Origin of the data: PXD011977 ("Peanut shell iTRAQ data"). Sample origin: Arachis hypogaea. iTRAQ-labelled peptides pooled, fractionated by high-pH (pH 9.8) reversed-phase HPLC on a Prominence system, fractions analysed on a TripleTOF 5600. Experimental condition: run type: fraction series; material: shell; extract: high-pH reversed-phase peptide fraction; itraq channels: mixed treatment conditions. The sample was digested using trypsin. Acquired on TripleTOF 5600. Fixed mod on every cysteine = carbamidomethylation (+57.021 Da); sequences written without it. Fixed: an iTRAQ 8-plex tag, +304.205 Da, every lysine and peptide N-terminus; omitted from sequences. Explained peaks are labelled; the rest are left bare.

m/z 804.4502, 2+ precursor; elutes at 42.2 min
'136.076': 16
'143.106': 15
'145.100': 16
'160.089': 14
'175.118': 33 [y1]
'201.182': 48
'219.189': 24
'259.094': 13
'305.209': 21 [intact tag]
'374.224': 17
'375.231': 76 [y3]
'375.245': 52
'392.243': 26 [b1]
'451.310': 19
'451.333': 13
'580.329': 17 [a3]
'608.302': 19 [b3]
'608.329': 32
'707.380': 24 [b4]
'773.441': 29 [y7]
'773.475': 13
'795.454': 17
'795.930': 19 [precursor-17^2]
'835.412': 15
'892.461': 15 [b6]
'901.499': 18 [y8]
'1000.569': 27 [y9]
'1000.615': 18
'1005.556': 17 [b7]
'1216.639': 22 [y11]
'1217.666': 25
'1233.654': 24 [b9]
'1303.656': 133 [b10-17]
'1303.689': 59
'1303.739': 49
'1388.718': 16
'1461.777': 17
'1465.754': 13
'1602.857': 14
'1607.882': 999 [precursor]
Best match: SSEVQGLLDSLR
Confidence in the match: 0.99
Elemental formula: C61[13C]7H118N19[15N]O24; Monoisotopic mass: 1606.8833 Da; Error: +1.6 ppm; Explained intensity: 74%; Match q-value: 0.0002; Observed mass: 1606.886 Da; Order not shown by the fragments: S2-E3, L8-D9, S10-L11